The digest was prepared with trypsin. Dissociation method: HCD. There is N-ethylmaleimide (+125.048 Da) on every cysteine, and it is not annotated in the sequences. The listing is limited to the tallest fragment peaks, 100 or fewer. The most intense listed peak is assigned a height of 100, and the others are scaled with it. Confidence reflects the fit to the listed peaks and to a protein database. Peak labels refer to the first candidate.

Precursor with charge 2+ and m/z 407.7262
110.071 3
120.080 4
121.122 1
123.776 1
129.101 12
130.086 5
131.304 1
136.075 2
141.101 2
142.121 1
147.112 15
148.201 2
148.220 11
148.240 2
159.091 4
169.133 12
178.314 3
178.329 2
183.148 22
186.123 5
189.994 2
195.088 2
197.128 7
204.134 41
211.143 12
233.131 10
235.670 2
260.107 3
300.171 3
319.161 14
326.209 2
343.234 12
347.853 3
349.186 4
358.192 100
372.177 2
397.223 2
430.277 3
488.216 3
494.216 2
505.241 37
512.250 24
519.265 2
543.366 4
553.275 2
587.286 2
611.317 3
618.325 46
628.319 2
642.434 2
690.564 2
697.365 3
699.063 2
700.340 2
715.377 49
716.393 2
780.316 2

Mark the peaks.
[(129.101, "y1-H2O"), (130.086, "y1-NH3"), (147.112, "y1"), (159.091, "immonium W"), (169.133, "a2"), (183.148, "int PL-CO"), (186.123, "y2-H2O"), (197.128, "b2"), (204.134, "y2"), (211.143, "int PL"), (300.171, "int LW"), (319.161, "y3"), (349.186, "y6-H2O++"), (358.192, "y6++"), (397.223, "int PLW"), (488.216, "y4-NH3"), (505.241, "y4"), (512.250, "int PLWD"), (611.317, "b5"), (618.325, "y5"), (697.365, "y6-H2O"), (715.377, "y6")]

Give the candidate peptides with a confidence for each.
VPLWDGK 99%

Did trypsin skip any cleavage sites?
No site was missed.